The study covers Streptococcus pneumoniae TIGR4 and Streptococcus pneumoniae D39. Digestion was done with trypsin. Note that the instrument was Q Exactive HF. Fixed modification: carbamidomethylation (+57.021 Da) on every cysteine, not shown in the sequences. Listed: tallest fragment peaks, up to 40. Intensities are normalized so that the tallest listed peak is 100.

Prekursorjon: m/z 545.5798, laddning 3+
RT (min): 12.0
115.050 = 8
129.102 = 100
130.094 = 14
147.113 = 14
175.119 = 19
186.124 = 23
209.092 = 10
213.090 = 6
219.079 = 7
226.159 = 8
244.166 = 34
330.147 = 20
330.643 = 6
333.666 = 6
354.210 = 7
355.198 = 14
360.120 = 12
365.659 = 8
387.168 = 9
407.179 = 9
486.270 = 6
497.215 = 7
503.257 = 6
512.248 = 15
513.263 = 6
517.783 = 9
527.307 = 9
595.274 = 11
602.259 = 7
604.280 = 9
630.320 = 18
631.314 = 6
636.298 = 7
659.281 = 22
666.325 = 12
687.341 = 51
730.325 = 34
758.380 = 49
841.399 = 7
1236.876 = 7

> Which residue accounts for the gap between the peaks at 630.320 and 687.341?
The gap is 57.021, which matches glycine (G), residue mass 57.021.

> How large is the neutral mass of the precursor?
(m/z − 1.00728) × 3 = 1633.718 Da.

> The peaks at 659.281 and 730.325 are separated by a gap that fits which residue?
Observed 71.044, residue mass 71.037, matched to alanine (A).

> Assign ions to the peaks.
115.050 is b2 | 129.102 is y1-H2O | 147.113 is y1 | 186.124 is internal GK | 219.079 is internal M[Oxidation]A | 244.166 is y2 | 330.147 is b7²⁺ | 355.198 is y3-NH3 | 360.120 is internal PDM[Oxidation] | 365.659 is b8²⁺ | 486.270 is y4 | 512.248 is b6 | 630.320 is y6 | 659.281 is b7 | 666.325 is b8-CH4SO | 687.341 is y7 | 730.325 is b8 | 758.380 is y8

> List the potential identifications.
1. GGGKPDM[Oxidation]AM[Oxidation]AGGSNQPK	99%

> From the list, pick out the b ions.
b2, b6, b7 and b8.